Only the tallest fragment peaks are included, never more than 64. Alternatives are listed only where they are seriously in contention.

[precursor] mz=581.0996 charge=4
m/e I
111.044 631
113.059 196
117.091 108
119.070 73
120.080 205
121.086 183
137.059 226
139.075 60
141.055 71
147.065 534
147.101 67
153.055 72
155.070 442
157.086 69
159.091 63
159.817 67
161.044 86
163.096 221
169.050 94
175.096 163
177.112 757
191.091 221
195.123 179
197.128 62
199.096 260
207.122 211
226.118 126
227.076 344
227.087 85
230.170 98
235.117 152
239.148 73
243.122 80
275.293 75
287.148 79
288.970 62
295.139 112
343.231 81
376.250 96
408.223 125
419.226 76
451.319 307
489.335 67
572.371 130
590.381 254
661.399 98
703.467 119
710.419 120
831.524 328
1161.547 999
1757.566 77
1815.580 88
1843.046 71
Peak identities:
  451.319 y1
  710.419 y3
  376.250 b1
  489.335 b2
  590.381 b3
  703.467 b4
  831.524 b6
  572.371 b3-H2O
Interpretation: [TMTpro]-AITIAGIPQSIIEC[Carbamidomethyl]VK[TMTpro]
Match confidence: probable, 90%
Could also be: none
Chemical formula: C92[13C]14H183N21[15N]4O29S
Precursor error: +0.3 ppm
Share of listed intensity explained: 15%
Cleavages seen: 7 of 15
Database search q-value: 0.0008
Precursor neutral mass: 2320.369 Da
Stretches of unproven order: A5-G6, I7-E13, C14-V15

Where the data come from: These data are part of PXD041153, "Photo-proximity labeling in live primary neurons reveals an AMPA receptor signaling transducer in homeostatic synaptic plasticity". The sample material stems from Rattus norvegicus. Sample details: material: primary neurons. enzyme=trypsin. The peptides were measured on Orbitrap Exploris 480. Peaks come from MaxQuant's processed lists, in which most multiply charged fragments are given as 1+.